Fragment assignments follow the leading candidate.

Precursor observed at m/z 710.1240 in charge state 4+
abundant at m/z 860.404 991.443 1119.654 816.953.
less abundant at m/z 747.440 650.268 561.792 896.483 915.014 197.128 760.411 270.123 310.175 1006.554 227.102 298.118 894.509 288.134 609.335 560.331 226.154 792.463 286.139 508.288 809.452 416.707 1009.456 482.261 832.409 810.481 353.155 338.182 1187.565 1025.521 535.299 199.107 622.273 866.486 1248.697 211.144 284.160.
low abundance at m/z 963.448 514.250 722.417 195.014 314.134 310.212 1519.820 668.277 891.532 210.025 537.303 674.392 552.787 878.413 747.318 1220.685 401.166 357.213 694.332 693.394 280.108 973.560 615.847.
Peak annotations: {"y2": 310.175, "y4": 537.303, "y6": 747.440, "y7": 894.509, "y9": 1119.654, "y9^2": 560.331, "y10": 1248.697, "y11^2": 674.392, "y13": 1519.820, "y13^2": 760.411, "y14^2": 816.953, "y15^2": 866.486, "y16^2": 915.014, "b5": 668.277, "b7": 878.413, "b8": 1009.456, "y10-18^2": 615.847, "b2-18": 298.118, "b5-18": 650.268, "b6-18": 747.318, "b7-18": 860.404, "b8-18": 991.443, "b10-18": 1187.565, "a2": 288.134, "internal-PV": 197.128, "internal-EP-28": 199.107, "internal-PL": 211.144, "internal-PK": 226.154, "internal-EP": 227.102, "internal-LGD": 286.139, "internal-PVL": 310.212, "internal-SQH": 353.155, "internal-GDVE": 401.166, "internal-PVLGD": 482.261}
Likeliest peptide: EWSQHPLMPVLGDVEPKFPLNLYK
Reliability: 99%
Theoretical neutral mass: 2836.4622 Da | Mass error: +1.6 ppm | Bond coverage: 13 of 23 | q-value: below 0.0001 | Source protein: Uncharacterized protein (LtaPh_3642500, A0A640KVA3) | Position in protein: 94-117 | Species: Leishmania tarentolae | Precursor neutral mass: 2836.467 Da | Residues the ladder does not order: E1-H5, P6-L7, G12-D13, P16-K17, P19-L20, N21-L22, Y23-K24

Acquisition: The study covers Leishmania tarentolae and Trypanosoma cruzi cruzi. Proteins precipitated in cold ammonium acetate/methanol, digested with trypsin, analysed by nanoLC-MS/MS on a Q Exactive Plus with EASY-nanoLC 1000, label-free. Digestion enzyme: trypsin. Frag. method: HCD.